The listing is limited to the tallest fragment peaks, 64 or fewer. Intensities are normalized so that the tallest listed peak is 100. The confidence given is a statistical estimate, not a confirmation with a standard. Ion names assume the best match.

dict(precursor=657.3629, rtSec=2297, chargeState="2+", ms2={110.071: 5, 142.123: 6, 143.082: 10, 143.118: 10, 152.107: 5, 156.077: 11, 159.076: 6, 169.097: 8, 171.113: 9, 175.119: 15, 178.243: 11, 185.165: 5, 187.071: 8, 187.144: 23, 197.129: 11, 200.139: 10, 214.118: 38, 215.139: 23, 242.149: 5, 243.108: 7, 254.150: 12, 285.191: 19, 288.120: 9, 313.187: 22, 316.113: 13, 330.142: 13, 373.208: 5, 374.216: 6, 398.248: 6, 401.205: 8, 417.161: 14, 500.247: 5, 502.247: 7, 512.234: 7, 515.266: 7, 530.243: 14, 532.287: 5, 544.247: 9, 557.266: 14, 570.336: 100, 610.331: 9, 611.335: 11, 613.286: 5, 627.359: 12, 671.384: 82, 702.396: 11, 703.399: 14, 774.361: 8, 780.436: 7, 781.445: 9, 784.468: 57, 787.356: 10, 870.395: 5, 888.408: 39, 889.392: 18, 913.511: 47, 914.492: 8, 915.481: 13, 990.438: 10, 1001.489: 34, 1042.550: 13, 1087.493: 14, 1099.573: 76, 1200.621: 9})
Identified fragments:
m/z 175.119: y1 +R
m/z 374.216: y4 +AAG
m/z 570.336: y6 +PV
m/z 671.384: y7 +T
m/z 784.468: y8 +I
m/z 913.511: y9 +E
m/z 1042.550: y10 +E
m/z 1099.573: y11 +G
m/z 1200.621: y12 +T
m/z 215.139: b2 +LT
m/z 401.205: b4 +GE
m/z 530.243: b5 +E
m/z 197.129: b2-H2O
m/z 254.150: b3-H2O
m/z 512.234: b5-H2O
m/z 187.144: a2
m/z 373.208: a4
m/z 143.082: internal AA
m/z 143.118: internal VA-CO
m/z 159.076: internal TG
m/z 171.113: internal VA
m/z 187.071: internal GE
m/z 242.149: internal VAA
m/z 288.120: internal TGE
m/z 316.113: internal GEE
m/z 417.161: internal TGEE
What it could be: {"LTGEEITPVAAGR": "90%"}
Formula: C56H96N16O20
Calculated monoisotopic mass: 1312.6987 Da
Precursor mass error: +9.6 ppm
Explained intensity: 57%
Bond coverage: 9 of 12
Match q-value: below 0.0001
Residues whose order the peaks leave open: P8-V9, A10-G12

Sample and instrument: In terms of species, the sample is from Moorella thermoacetica ATCC 39073. The proteins had been digested by trypsin. The peptide ions were fragmented by HCD; the mass spectrometer was Orbitrap Fusion Lumos.